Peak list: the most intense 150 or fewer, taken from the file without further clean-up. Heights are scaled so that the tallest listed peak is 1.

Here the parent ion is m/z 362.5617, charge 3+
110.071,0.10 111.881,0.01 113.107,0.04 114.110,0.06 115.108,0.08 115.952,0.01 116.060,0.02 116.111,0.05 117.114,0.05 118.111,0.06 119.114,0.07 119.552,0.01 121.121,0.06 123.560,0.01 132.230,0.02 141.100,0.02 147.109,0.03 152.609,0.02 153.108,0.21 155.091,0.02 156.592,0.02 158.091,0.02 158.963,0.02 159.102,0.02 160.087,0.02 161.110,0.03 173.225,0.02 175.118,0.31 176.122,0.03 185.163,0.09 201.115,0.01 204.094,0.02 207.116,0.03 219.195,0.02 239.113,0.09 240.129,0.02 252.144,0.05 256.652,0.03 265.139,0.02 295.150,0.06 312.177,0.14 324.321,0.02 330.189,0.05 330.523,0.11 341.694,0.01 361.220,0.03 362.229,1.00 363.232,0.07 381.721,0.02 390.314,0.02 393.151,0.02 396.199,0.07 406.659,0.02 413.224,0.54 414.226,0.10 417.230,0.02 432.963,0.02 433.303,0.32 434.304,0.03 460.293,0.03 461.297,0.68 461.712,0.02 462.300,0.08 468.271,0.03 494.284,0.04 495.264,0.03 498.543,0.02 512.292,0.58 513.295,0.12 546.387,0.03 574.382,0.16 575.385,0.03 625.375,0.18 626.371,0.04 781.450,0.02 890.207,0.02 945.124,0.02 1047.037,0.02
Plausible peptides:
1) [iTRAQ8plex]-GVIVTHR - 0.99
Share of listed intensity explained: 65%
Residues the ladder does not order: G1-V2
Marked peaks:
110.071: immonium H
113.107: tag reporter
114.110: tag reporter
115.108: tag reporter
116.111: tag reporter
117.114: tag reporter
118.111: tag reporter
119.114: tag reporter
121.121: tag reporter
156.592: y2++
158.091: y1-NH3
175.118: y1
176.122: y1 13C
207.116: y3++
239.113: int(TH)
256.652: y4++
295.150: y2-NH3
312.177: y2
396.199: y3-NH3
413.224: y3
414.226: y3 13C
433.303: a2
434.304: a2 13C
461.297: b2
462.300: b2 13C
494.284: y4-H2O
495.264: y4-NH3
512.292: y4
513.295: y4 13C
546.387: a3
574.382: b3
575.385: b3 13C
625.375: y5
626.371: y5 13C

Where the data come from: Organism(s): Phaeodactylum tricornutum. Sample conditions: material: cells; fraction: fraction 2. Acquisition was done on LTQ Orbitrap Velos.